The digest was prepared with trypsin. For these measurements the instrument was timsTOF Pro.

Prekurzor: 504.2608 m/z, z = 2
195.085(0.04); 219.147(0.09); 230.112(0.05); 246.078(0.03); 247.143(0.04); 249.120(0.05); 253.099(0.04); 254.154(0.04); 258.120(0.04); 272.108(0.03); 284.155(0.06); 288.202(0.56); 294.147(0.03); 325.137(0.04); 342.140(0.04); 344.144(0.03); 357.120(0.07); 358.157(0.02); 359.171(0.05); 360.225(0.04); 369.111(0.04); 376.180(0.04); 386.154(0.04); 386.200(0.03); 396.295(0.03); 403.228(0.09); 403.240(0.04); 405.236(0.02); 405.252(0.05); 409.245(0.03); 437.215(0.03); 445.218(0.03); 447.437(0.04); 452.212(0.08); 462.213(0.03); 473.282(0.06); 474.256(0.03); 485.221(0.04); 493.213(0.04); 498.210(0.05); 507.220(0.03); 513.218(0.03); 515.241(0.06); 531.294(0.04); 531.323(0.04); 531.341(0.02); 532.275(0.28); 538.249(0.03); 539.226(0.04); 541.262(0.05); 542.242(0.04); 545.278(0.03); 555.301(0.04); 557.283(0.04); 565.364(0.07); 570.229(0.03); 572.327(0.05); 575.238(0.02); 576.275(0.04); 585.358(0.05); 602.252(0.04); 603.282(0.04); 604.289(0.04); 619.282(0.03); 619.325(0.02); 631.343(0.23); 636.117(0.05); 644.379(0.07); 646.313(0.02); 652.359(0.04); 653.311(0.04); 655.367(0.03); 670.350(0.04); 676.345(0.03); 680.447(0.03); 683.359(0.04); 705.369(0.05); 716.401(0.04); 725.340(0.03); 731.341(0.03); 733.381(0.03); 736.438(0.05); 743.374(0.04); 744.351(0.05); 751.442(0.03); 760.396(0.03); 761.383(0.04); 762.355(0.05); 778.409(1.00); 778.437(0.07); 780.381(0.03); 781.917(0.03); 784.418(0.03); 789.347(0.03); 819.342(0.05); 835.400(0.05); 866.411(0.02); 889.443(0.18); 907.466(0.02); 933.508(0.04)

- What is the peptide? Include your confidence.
  TQFVEDLR
Probability correct: 0.99

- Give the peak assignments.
  219.147,int FV-CO
230.112,b2
247.143,int FV
288.202,y2
344.144,int VED
359.171,b3-H2O
386.200,y3-NH3
403.228,y3
445.218,y7-NH3^2+
515.241,y4-NH3
532.275,y4
631.343,y5
760.396,y6-H2O
761.383,y6-NH3
778.409,y6
889.443,y7-NH3

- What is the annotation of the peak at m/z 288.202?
  The ion observed at m/z 288.202 is y2. It represents the last 2 residues (LR), charge 1+.

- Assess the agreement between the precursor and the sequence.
  Calculated m/z: 504.2615; error: -1.3 ppm.

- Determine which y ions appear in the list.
  y2, y3, y4, y5 and y6.

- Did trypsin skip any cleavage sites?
  Zero missed sites.